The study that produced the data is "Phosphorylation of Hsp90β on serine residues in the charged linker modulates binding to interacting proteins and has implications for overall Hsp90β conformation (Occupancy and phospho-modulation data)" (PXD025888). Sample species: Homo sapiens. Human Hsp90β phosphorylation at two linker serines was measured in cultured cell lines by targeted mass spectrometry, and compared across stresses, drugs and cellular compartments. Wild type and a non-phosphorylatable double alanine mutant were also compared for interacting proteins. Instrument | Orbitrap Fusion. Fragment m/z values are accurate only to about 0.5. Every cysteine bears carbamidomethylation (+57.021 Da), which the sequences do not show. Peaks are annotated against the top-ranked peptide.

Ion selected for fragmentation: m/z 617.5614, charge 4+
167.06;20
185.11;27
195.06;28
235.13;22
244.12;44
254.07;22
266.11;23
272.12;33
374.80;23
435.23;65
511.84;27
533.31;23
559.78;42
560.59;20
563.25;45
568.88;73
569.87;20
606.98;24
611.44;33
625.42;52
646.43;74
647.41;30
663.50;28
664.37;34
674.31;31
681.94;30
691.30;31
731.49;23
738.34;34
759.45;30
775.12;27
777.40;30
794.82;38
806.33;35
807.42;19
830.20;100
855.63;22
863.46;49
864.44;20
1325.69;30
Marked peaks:
ion	m/z
y1-H2O	167.06
y1	185.11
y2-H2O	254.07
y2	272.12
y3	435.23
b9^2	511.84
b10-H2O^2	559.78
y4	563.25
b10^2	568.88
b11^2	625.42
y5-NH3	674.31
b12^2	681.94
y5	691.30
b7	738.34
b14^2	775.12
y6	806.33
y6 13C	807.42
Leading candidate: ESHATLVFHNLLGEIDQQYSR(+10.01) (very strong, 99%)
Precursor error: -0.1 ppm; Explained intensity: 44%; Protein match: Signal transducer and activator of transcription 3 (STAT3, P40763); Observed mass: 2466.216 Da; Stretches of unproven order: E1-V7, F8-H9, G13-E14